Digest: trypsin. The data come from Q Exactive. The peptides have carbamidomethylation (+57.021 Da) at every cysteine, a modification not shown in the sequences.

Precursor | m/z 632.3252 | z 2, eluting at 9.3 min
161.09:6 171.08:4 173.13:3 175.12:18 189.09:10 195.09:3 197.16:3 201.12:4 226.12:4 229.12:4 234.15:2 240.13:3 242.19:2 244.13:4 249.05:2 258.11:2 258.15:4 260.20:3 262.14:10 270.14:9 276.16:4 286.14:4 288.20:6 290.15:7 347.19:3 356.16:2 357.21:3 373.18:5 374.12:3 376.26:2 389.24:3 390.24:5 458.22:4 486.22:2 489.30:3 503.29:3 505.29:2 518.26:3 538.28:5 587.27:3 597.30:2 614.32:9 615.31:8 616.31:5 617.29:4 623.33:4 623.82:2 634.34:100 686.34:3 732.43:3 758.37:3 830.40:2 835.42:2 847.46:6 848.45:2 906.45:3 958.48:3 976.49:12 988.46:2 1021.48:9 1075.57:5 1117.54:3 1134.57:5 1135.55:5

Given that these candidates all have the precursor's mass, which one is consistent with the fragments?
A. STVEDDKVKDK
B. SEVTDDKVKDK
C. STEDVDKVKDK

Selected: A, STVEDDKVKDK.

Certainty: very high, 99%
Identified fragments: a2 at 161.09 | b2-H2O at 171.08 | b2 at 189.09 | y2-H2O at 244.13 | y2 at 262.14 | b3-H2O at 270.14 | y3 at 390.24 | int(DDKV) at 458.22 | y4 at 489.30 | y9(2+) at 538.28 | prec-H2O(2+) at 623.33 | prec-NH3(2+) at 623.82 | y6 at 732.43 | y7 at 847.46 | y8-H2O at 958.48 | y8 at 976.49 | y9 at 1075.57 | b10 at 1117.54